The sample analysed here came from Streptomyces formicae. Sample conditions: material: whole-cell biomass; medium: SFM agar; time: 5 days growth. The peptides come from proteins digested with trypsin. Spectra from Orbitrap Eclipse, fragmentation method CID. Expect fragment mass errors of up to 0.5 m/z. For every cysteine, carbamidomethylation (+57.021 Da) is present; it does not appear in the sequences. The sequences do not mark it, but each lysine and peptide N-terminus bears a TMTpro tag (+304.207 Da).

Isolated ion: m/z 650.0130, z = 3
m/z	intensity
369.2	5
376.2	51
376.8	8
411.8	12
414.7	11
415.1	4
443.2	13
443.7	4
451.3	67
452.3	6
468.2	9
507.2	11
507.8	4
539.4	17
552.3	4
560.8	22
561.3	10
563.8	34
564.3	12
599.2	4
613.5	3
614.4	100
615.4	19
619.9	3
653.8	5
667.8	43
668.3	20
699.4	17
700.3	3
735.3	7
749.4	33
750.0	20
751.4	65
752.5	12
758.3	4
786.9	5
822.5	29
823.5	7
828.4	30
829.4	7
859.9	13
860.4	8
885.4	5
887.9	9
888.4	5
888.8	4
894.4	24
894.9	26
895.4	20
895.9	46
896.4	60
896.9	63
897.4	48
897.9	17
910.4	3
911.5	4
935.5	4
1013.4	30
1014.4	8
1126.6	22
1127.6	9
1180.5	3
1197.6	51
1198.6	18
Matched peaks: 451.3 y1 | 614.4 y2 | 751.4 y3 | 822.5 y4 | 411.8 y4^2 | 935.5 y5 | 468.2 y5^2 | 560.8 y7^2 | 786.9 y10^2 | 376.2 b1 | 539.4 b2 | 699.4 b3 | 828.4 b4 | 414.7 b4^2 | 885.4 b5 | 443.2 b5^2 | 1013.4 b6 | 507.2 b6^2 | 1126.6 b7 | 563.8 b7^2 | 1197.6 b8 | 599.2 b8^2 | 667.8 b9^2 | 749.4 b10^2 | 1180.5 b8-NH3 | 452.3 y1 13C | 615.4 y2 13C | 700.3 b3 13C | 752.5 y3 13C | 823.5 y4 13C | 829.4 b4 13C | 1014.4 b6 13C | 1127.6 b7 13C | 1198.6 b8 13C
Likeliest peptide: AYCEGQLAHYK, 0.99
PTMs: only the fixed ones
Calculated monoisotopic mass: 1947.0170 Da
Error: +0.1 ppm
Matched intensity: 63%
Bonds covered: 10 of 10
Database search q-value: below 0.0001
Protein: Acetoacetyl-CoA synthetase / Long-chain-fatty-acid--CoA ligase (KY5_6528, A0A291QJ60)
Position in protein: 507-517
Taxon: Streptomyces formicae
Observed mass: 1947.017 Da